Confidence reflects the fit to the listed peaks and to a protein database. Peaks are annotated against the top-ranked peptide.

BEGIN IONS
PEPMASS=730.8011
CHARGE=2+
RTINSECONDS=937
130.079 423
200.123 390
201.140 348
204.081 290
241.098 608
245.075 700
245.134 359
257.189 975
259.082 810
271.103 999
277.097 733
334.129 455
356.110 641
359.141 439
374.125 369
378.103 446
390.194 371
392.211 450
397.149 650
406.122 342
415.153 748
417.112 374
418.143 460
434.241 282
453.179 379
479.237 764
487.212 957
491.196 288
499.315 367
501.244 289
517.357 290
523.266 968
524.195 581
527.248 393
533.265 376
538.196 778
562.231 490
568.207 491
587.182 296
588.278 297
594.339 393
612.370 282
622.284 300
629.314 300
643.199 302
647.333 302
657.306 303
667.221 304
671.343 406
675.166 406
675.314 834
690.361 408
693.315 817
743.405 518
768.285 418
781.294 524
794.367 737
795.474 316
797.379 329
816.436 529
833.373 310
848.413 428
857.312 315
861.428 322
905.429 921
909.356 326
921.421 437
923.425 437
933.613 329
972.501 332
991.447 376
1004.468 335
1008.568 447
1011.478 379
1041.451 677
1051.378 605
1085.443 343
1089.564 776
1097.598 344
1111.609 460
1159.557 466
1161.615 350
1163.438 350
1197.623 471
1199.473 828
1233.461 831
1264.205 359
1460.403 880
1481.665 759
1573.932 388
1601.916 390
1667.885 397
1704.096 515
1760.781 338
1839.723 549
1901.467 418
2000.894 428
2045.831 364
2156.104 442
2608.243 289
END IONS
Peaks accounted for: 245.08 = y2-NH3+, 271.10 = b4-H2O+, 374.13 = y3-NH3+, 415.15 = b6-H2O+, 562.23 = b7-H2O+, 667.22 = y5+, 675.31 = b8-H2O+, 693.32 = b8+, 768.29 = y6+, 794.37 = b9+, 923.43 = b10+, 1085.44 = y9+, 1199.47 = b12+
Best match: SGSGSGFLTEM(+15.99)EQD (highly likely, 90%)
Modifications: oxidation on M11; Formula: C58H89N15O27S; Calculated monoisotopic mass: 1459.5773 Da; Precursor mass error: +7.1 ppm; Intensity explained: 17%; Source protein: Serglycin (SRGN, P10124); Position in protein: 106-119; Taxon: Homo sapiens; Measured neutral mass: 1459.588 Da

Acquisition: Origin (species): Homo sapiens. Conditions of this sample: run type: fraction series; strain: IHW09084; material: HLA-homozygous B lymphoblastoid cells; medium: RPMI with 15% fetal bovine serum and sodium pyruvate; extract: HLA-DQ-bound peptides (SPVL3 antibody affinity eluate); fraction: RP-HPLC fraction 22. The peptides under study were measured in the absence of a protease digestion step. Data were collected on TripleTOF 5600.